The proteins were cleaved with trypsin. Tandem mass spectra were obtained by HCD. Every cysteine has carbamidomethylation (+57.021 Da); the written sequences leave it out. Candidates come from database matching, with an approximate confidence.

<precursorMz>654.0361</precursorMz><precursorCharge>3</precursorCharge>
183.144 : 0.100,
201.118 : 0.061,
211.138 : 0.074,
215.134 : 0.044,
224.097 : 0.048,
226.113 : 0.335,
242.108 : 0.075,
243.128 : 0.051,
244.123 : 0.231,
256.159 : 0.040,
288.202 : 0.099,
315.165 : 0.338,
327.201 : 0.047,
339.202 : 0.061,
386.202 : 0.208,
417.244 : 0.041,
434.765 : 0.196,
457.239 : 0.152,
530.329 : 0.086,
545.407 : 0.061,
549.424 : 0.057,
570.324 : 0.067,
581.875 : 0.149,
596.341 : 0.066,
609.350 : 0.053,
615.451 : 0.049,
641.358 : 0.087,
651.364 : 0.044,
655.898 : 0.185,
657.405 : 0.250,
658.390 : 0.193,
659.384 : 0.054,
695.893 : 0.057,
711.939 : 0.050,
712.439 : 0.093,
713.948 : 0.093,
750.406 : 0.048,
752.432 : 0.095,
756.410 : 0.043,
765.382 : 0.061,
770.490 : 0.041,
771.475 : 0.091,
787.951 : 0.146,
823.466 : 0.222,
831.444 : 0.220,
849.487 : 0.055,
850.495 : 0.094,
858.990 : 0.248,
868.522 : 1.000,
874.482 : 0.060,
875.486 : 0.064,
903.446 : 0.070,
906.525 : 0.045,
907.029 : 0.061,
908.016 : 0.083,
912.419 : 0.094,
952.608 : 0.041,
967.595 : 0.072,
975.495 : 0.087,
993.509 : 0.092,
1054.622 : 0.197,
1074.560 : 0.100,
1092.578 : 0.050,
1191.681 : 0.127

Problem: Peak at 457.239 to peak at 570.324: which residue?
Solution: The spacing comes out at 113.085. That corresponds to leucine or isoleucine (L/I), residue mass 113.084.

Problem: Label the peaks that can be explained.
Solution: y7 868.522; b3 315.165; y16(2+) 858.990; y15(2+) 823.466; b4 386.202; y9 1054.622; y7(2+) 434.765; y5 658.390; b5 457.239; y14(2+) 787.951; y10 1191.681; b11-H2O 1074.560; y2 288.202; y13(2+) 752.432; b10 993.509; y6 771.475; b7 641.358; b10-H2O 975.495; y4 530.329; y8 967.595; b6 570.324; y10(2+) 596.341; internal-PLQ 339.202; y17-H2O(2+) iso1 907.029; y12(2+) 695.893; b11 1092.578; internal-LAAA 327.201; y17-H2O(2+) 906.525; y11-H2O(2+) 651.364; y3 417.244

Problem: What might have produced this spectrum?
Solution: [Carbamyl]-SLAAALAQHSVPLQLELR
Confidence: secure, 99%

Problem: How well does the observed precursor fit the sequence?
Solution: Error in ppm: -1.9 (calculated m/z 654.0373).

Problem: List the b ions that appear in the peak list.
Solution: b3, b4, b5, b6, b7, b10 and b11.

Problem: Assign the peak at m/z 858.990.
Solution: That's y16(2+) at m/z 858.990, in other words the last 16 residues (AAALAQHSVPLQLELR), charge 2+.